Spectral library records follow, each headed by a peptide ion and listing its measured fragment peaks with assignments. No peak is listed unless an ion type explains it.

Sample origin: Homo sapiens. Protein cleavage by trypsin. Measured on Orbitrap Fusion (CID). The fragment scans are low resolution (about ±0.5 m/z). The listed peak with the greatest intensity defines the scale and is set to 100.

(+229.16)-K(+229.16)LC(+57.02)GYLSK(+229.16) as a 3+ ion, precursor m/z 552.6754
{541.03, 100} b5++
{463.27, 78} y2
{376.29, 63} y1
{576.36, 49} y3
{597.25, 46} b6++
{430.82, 44} b3++
{350.94, 37} b2++
{535.14, 34} y7++
{640.96, 26} b7++
{546.99, 25} parent-H2O+++
{459.30, 24} b4++
{796.52, 23} y5
{739.46, 20} y4
{587.49, 12} b1
{464.32, 9} y2 M+1
Certainty: 0.99

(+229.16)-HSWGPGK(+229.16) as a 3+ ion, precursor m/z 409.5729
{265.69, 100} y3++
{294.24, 60} y4++
{433.33, 42} y2
{403.52, 41} parent-H2O+++
{320.77, 31} b3++
{587.40, 30} y4
{340.30, 26} b4-H2O++
{530.42, 25} y3
{640.36, 23} b3
{697.34, 22} b4
{349.21, 16} b4++
{376.26, 13} y1
{698.34, 9} b4 M+1
{454.27, 8} b2
{641.28, 8} b3 M+1
{531.34, 7} y3 M+1
{434.33, 7} y2 M+1
{588.42, 6} y4 M+1
{455.34, 3} b2 M+1
{377.46, 3} y1 M+1
Certainty: 0.99

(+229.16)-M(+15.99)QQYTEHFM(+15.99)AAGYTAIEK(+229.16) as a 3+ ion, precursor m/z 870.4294
{800.55, 100} b11++
{790.46, 72} y5
{1010.54, 67} y7
{910.59, 64} b13++
{618.45, 61} y3
{829.05, 60} b12++
{953.55, 47} y6
{689.41, 47} y4
{376.22, 42} y1
{505.37, 42} y2
{1053.29, 41} y16++ or b16++
{582.34, 40} b7++
{729.38, 40} b9++
{655.89, 35} b8++
{764.96, 34} b10++
{951.99, 34} b14-H2O++
{1081.60, 33} y8
{1011.56, 26} y7 M+1
{1152.61, 22} y9
{1082.64, 21} y8 M+1
Certainty: 0.99

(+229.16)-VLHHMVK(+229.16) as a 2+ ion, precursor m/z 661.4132
{743.46, 100} y4
{579.44, 72} b3
{880.55, 67} y5
{652.73, 65} parent-H2O++
{442.29, 62} b2
{606.45, 56} y3
{329.24, 51} b1
{475.35, 49} y2
{376.30, 48} y1
{716.47, 39} b4
{744.43, 39} y4 M+1
{881.53, 36} y5 M+1
{993.67, 35} y6
{946.61, 31} b6
{847.60, 26} b5
{607.39, 26} y3 M+1
{580.37, 22} b3 M+1
{443.31, 21} b2 M+1
{551.44, 19} a3
{476.37, 17} y2 M+1
{994.65, 16} y6 M+1
{947.68, 15} b6 M+1
{377.23, 14} y1 M+1
{688.44, 10} a4
{862.56, 7} y5-H2O
{414.35, 7} a2
{918.55, 6} a6
Certainty: 0.99

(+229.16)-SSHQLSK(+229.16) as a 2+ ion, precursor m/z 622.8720
{614.24, 100} parent-H2O++
{463.28, 44} y2
{376.24, 42} y1 or a2
{576.45, 38} y3
{669.33, 37} b4
{541.30, 35} b3
{704.47, 29} y4
{928.55, 22} y6
{841.63, 21} y5
{404.23, 21} b2
{782.37, 18} b5
{317.20, 15} b1
{842.51, 13} y5 M+1
{542.12, 11} b3 M+1
{705.49, 10} y4 M+1
{869.43, 10} b6
{513.37, 8} a3
{783.44, 7} b5 M+1
Certainty: 0.99

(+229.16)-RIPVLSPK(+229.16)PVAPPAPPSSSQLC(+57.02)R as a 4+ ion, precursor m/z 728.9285
{941.77, 100} b14++
{516.49, 91} y9++
{628.19, 43} b14+++
{809.24, 41} b11++
{648.99, 27} y12++
{572.18, 22} b12+++
{539.84, 21} b11+++
{934.48, 17} y8
{1031.53, 15} y9
{660.61, 8} b15+++
{1032.49, 5} y9 M+1
{467.86, 5} y8++
{935.51, 5} y8 M+1
{837.39, 3} y7
{750.42, 3} y6
{1199.69, 3} y11
{808.44, 2} b5
{1296.75, 2} y12
{1200.69, 2} y11 M+1
{838.30, 2} y7 M+1
{1297.70, 1} y12 M+1
Certainty: 0.99